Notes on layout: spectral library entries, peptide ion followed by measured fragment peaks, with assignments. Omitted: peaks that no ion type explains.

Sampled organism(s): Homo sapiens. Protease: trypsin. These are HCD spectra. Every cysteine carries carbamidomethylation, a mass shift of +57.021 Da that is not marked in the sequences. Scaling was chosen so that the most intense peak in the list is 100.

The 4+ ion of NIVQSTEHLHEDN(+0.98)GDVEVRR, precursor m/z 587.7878
110.072;6 imm(H)
175.119;6 y1
200.139;100 a2
211.108;3 b2-NH3
228.134;57 b2
327.203;6 b3
329.703;22 y5(2+)
415.726;20 y7(2+)
473.241;11 y8(2+)
473.742;12 y8(2+) 13C
595.274;3 y10(2+)
631.960;12 y16(3+)
663.804;5 y11(2+)
664.306;5 y11(2+) 13C
674.644;5 y17(3+)
707.668;12 y18(3+)
708.005;25 y18(3+) 13C
853.400;3 y14(2+)
903.922;3 y15(2+)
947.435;20 y16(2+)
ID confidence: near certain

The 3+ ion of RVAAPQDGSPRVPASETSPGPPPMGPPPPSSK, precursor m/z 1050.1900
155.081;4 int. PG
234.144;5 y2
418.227;5 y4
497.268;6 y5-H2O
515.281;28 y5
568.300;4 b11(2+)
594.322;4 y6-H2O
612.333;40 y6
617.832;6 b12(2+)
691.375;4 y7-H2O
709.385;48 y7
738.386;58 b7
766.406;21 y8
809.915;14 b16(2+)
860.441;7 b17(2+)
882.445;7 b9
894.948;22 b18-H2O(2+)
903.954;24 b18(2+)
980.990;27 b20(2+)
994.498;5 y10
1029.518;18 b21(2+)
1044.192;15 precursor-H2O(3+)
1044.524;41 precursor-NH3(3+)
1078.043;8 b22(2+)
1091.551;8 y11
1188.605;12 y12
1192.089;22 b24(2+)
1206.099;34 y25(2+)
1220.599;100 b25(2+)
1269.127;36 b26(2+)
1317.654;12 b27(2+)
1342.673;10 y14
1429.707;12 y15
ID confidence: very likely

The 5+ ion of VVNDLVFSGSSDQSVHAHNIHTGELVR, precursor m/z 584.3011
110.072;6 imm(H)
117.067;3 int. SG-CO
120.081;100 imm(F)
145.061;5 int. SG
171.150;17 a2
175.120;6 y1
199.145;9 b2
207.114;12 int. FS-CO
217.098;3 int. FS-H2O
229.119;2 int. DL
230.078;7 int. ND
235.108;6 int. FS
315.167;2 int. QSV
328.188;4 int. DLV
329.146;5 int. VND
343.162;16 int. NDL
406.226;5 y7(2+)
428.215;14 b4
442.231;19 int. VNDL
513.305;7 a5
519.790;3 y9(2+)
523.290;2 b5-H2O
524.274;6 b5-NH3
541.300;28 b5
573.338;7 y5
588.320;5 y10(2+)
604.977;3 y16(3+)
623.343;4 b6-NH3
623.839;4 y11(2+)
633.988;5 y17(3+)
640.369;13 b6
662.999;7 y18(3+)
674.386;13 y6
682.006;19 y19(3+)
692.368;11 y12(2+)
711.017;20 y20(3+)
741.903;4 y13(2+)
760.040;7 y21(3+)
785.419;9 y14(2+)
787.438;2 b7
811.445;11 y7
840.933;2 y15-NH3(2+)
849.448;4 y15(2+)
906.962;4 y16(2+)
924.530;2 y8
950.479;5 y17(2+)
993.995;2 y18(2+)
1022.506;5 y19(2+)
1038.574;2 y9
1066.022;3 y20(2+)
ID confidence: near certain